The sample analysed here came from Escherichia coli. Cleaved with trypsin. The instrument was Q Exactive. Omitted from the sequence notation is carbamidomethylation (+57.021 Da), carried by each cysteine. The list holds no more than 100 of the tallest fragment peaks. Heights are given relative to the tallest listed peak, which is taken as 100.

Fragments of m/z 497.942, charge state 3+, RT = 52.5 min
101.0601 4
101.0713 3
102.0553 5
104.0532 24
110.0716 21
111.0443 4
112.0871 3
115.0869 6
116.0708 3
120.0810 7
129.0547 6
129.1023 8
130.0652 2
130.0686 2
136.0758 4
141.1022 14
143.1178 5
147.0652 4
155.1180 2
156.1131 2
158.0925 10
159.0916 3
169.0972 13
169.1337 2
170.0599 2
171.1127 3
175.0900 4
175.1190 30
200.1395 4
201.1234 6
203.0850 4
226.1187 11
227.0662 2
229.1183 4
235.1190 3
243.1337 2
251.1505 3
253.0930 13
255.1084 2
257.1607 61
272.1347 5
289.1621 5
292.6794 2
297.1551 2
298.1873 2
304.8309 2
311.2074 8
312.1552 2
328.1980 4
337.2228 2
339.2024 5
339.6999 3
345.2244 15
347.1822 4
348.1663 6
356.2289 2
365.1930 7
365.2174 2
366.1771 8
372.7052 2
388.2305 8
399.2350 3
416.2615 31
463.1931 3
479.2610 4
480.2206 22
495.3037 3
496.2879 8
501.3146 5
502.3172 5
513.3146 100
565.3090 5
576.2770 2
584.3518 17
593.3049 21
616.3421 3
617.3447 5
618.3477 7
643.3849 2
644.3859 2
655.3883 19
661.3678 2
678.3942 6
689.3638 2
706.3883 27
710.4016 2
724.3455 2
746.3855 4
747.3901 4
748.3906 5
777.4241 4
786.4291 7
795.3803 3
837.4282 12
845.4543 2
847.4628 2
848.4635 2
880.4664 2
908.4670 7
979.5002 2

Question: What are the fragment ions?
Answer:
m/z 175.1190: y1
m/z 345.2244: y3
m/z 416.2615: y4
m/z 513.3146: y5
m/z 257.1607: y5 2+
m/z 584.3518: y6
m/z 292.6794: y6 2+
m/z 655.3883: y7
m/z 328.1980: y7 2+
m/z 786.4291: y8
m/z 365.1930: b3
m/z 480.2206: b4
m/z 593.3049: b5
m/z 297.1551: b5 2+
m/z 706.3883: b6
m/z 837.4282: b7
m/z 908.4670: b8
m/z 979.5002: b9
m/z 158.0925: y1-NH3
m/z 399.2350: y4-NH3
m/z 496.2879: y5-NH3
m/z 347.1822: b3-H2O
m/z 348.1663: b3-NH3
m/z 463.1931: b4-NH3
m/z 576.2770: b5-NH3
m/z 689.3638: b6-NH3
m/z 200.1395: a2
m/z 565.3090: a5
m/z 678.3942: a6
m/z 880.4664: a8
m/z 141.1022: internal-AP-CO
m/z 143.1178: internal-GL-CO
m/z 169.0972: internal-AP
m/z 171.1127: internal-GL
m/z 175.0900: internal-MA-CO
m/z 201.1234: internal-DL-CO
m/z 203.0850: internal-MA
m/z 226.1187: internal-PAG
m/z 229.1183: internal-DL
m/z 251.1505: internal-LH
m/z 253.0930: internal-HD
m/z 339.2024: internal-PAGL
m/z 366.1771: internal-LHD
m/z 479.2610: internal-LHDL
m/z 104.0532: M immonium
m/z 110.0716: H immonium
m/z 112.0871: R-NH3 immonium

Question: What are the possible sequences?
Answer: NLHDLLMAAPAGLR
Confidence: near certain, 99%